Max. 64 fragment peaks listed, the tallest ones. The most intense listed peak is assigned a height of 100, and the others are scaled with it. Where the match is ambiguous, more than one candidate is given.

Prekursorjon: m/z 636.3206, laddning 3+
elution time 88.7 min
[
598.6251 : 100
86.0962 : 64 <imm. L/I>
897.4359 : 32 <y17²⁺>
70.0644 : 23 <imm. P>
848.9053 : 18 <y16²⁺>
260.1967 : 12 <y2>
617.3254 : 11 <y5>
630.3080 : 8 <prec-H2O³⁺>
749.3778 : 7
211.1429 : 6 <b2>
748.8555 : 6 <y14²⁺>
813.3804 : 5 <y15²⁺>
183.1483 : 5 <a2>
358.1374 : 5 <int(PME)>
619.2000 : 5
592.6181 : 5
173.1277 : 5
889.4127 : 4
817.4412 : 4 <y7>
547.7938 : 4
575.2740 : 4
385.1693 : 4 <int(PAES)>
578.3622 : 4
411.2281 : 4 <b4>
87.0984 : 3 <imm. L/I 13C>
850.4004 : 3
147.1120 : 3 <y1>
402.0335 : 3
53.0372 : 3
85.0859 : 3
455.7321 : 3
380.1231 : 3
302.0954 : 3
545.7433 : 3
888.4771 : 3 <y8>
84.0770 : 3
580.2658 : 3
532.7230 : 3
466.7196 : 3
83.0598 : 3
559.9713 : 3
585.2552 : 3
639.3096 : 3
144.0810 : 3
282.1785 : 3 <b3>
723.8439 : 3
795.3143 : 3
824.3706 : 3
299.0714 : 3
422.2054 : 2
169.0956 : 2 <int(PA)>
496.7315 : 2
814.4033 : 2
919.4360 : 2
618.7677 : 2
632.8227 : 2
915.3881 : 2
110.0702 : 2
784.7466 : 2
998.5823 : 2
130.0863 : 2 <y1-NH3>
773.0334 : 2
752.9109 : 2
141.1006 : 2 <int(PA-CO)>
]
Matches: {"IPAESAEDLAASLPMEIK, carrying a sodium ion in place of a proton (+21.982 Da) at an undetermined site": "90%"}
Protein match: DUF2267 domain-containing protein (HFX_1777, I3R5H2); Observed mass: 1905.940 Da

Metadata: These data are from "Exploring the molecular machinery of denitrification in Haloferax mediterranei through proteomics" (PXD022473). The specimen is from Haloferax mediterranei ATCC 33500. Recorded for this sample: strain: R-4 (ATCC 33500); material: membrane fraction (detergent micelles); genotype: wild type; treatment: anaerobic with 50 mM nitrate (denitrifying); time: 6 days anaerobic incubation; medium: 20% salt water with 0.5% yeast extract; extract: Triton X-100 solubilised membrane proteins; method: reversed-phase peptide LC, positive ESI QTOF, Auto MS/MS. Peptides were generated by digestion with trypsin. The fragments were produced by CID.